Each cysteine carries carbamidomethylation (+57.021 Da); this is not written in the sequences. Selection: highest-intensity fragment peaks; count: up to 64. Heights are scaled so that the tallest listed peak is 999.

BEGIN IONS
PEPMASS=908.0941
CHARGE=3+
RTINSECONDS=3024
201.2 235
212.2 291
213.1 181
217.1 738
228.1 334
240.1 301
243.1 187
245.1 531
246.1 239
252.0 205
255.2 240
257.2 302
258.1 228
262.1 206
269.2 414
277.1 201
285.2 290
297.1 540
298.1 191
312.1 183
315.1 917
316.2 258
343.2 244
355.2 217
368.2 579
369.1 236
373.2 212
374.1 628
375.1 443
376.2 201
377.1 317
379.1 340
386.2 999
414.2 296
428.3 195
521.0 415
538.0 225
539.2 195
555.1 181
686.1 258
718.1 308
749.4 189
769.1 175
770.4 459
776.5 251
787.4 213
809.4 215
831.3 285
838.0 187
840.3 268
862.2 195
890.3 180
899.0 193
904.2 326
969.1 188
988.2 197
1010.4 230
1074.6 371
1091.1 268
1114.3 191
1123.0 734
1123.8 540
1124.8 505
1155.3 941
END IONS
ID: EAGGVPFEFNTIGVDDGIAM[Oxidation]GHIGM[Oxidation]R (90%)
Formula: C117H180N32O39S2; Precursor error: +2.9 ppm; Explained intensity: 25%; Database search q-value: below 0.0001; Species: Bacillus subtilis; Stretches of unproven order: E1-A2, P6-N10, T11-D16, G17-I18, A19-I23, G24-R26
Assigned peaks: 201.2 -> b2, 240.1 -> b3-H2O, 297.1 -> b4-H2O, 315.1 -> b4, 379.1 -> y3, 414.2 -> b5, 538.0 -> y10++, 770.4 -> y21+++, 787.4 -> b8 or y15++, 838.0 -> y16++, 904.2 -> y8, 1074.6 -> y10, 1155.3 -> y21++

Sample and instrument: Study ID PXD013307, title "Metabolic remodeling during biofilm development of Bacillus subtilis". Material from Bacillus subtilis subsp. subtilis NCIB 3610 = ATCC 6051 = DSM 10 was analysed. Sample conditions: strain: NCIB 3610; material: pellicle biofilm cells; time: 28 h. Cleaved with trypsin. Fragmentation: HCD. Fragment tolerance: 0.5 m/z.